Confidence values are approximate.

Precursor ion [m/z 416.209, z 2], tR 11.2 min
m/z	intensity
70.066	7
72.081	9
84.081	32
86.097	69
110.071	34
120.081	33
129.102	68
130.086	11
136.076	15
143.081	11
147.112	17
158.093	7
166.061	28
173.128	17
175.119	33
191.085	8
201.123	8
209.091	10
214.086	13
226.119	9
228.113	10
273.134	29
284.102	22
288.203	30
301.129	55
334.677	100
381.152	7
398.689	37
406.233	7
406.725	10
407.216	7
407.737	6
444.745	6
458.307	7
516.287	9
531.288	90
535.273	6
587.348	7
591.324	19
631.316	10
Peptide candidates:
1) YHGGELR	98%
Modifications: none | Elemental formula: C36H54N12O11 | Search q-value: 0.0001 | Organism: Nasonia vitripennis | Observed mass: 830.403 Da
Peak annotations: 86.097 -> immonium L/I, 110.071 -> immonium H, 136.076 -> immonium Y, 158.093 -> y1-NH3, 175.119 -> y1, 273.134 -> a2, 288.203 -> y2, 301.129 -> b2, 334.677 -> y6(2+), 381.152 -> internal HGGE, 531.288 -> y5

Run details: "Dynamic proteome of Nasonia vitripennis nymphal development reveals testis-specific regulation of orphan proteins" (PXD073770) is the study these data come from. Sample: Nasonia vitripennis. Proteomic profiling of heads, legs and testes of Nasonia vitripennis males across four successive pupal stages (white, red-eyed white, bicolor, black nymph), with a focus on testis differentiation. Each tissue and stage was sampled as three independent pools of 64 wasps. Protein digestion was performed with trypsin. The measurements were made on Q Exactive HF.